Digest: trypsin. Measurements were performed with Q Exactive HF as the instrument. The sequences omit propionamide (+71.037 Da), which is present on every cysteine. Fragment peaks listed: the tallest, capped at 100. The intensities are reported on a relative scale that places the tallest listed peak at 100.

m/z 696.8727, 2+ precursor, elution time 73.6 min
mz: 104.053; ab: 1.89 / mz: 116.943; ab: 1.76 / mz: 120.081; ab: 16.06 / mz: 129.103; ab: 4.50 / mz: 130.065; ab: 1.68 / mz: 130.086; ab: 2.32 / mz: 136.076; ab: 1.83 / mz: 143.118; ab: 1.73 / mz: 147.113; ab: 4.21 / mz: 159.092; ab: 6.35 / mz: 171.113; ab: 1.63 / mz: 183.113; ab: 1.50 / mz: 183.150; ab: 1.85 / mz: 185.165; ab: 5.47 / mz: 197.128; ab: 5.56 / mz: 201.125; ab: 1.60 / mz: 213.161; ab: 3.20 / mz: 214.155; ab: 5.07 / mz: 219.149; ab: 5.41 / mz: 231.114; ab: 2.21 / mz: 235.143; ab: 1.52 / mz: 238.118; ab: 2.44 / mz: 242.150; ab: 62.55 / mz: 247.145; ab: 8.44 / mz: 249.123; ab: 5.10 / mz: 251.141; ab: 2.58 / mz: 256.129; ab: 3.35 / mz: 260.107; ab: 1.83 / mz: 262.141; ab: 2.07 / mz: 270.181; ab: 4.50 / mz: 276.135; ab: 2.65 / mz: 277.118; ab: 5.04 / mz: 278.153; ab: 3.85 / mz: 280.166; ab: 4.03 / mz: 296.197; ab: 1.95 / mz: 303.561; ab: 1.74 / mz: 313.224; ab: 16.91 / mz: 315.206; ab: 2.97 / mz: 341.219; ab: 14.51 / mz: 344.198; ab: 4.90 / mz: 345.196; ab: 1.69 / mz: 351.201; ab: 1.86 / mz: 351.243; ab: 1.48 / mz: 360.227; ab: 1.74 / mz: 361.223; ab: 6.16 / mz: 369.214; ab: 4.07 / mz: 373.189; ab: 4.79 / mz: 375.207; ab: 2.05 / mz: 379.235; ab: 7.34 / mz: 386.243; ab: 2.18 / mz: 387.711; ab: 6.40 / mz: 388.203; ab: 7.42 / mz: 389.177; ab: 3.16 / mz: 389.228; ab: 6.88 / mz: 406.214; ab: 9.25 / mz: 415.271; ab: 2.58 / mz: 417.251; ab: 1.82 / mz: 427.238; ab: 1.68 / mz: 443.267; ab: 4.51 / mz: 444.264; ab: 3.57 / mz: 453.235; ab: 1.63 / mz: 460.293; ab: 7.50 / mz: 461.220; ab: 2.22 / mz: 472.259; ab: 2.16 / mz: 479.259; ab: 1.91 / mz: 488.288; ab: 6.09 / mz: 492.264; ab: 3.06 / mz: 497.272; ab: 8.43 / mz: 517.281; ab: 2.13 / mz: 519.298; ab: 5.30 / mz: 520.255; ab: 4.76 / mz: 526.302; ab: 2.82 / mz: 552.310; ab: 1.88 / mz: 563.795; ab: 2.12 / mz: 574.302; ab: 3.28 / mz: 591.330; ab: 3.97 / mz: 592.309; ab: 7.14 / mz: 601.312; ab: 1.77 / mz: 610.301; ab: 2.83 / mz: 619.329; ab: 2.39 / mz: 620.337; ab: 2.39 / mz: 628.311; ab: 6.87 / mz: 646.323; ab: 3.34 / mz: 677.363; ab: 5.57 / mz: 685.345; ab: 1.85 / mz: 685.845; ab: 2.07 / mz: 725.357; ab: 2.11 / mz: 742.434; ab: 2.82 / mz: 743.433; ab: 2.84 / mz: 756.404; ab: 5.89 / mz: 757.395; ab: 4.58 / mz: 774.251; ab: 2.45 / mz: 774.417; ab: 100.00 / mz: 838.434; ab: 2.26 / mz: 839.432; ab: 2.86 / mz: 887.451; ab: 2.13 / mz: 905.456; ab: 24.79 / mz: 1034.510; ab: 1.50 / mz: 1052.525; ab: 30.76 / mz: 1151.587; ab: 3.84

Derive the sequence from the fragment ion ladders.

Precursor (2+) at m/z 696.8727: neutral mass 1391.731 Da.

Here is the y series, read from the C-terminus and starting from water plus a proton (19.018):
y1 147.113: +128.095 = K
y2 278.153: +131.040 = M
y3 406.214: +128.061 = Q
y4 519.298: +113.084 = L/I
y5 620.337: +101.039 = T
y6 677.363: +57.026 = G
y7 774.417: +97.054 = P
y8 905.456: +131.039 = M
y9 1052.525: +147.069 = F
y10 1151.587: +99.062 = V
The gap from the last y ion to the whole peptide (MH+) is 241.15, which corresponds to a gap that fits L/I + Q (order open)

b ladder, starting at 1.007 for a proton, read from the N-terminus:
b ion 242.150: +241.143 = a gap that fits L/I + Q (order open)
b ion 341.219: +99.069 = V
b ion 488.288: +147.069 = F
b ion 619.329: +131.041 = M

Sequence with mass gaps: [241.143]VFMPGTLQMK. I and L are not distinguished.

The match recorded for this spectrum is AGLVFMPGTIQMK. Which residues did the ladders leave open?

The gap of 241.143 is AGL, calculated 241.143.
The peptide's calculated mass is 1391.731 Da.

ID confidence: 99%
Assigned peaks: 147.113: y1; 278.153: y2; 406.214: y3; 519.298: y4; 620.337: y5; 677.363: y6; 774.417: y7; 387.711: y7++; 905.456: y8; 453.235: y8++; 1052.525: y9; 1151.587: y10; 242.150: b3; 341.219: b4; 488.288: b5; 619.329: b6; 129.103: y1-H2O; 130.086: y1-NH3; 388.203: y3-H2O; 756.404: y7-H2O; 757.395: y7-NH3; 887.451: y8-H2O; 1034.510: y9-H2O; 601.312: b6-H2O; 214.155: a3; 313.224: a4; 460.293: a5; 591.330: a6; 143.118: int. GL-CO; 171.113: int. GL; 185.165: int. LV-CO; 213.161: int. LV; 219.149: int. VF-CO; 238.118: int. PGT-H2O; 247.145: int. VF; 256.129: int. PGT; 260.107: int. QM; 270.181: int. GLV; 360.227: int. LVF; 369.214: int. PGTI; 373.189: int. IQM; 417.251: int. GLVF; 497.272: int. PGTIQ; 628.311: int. PGTIQM; 104.053: imm. M; 120.081: imm. F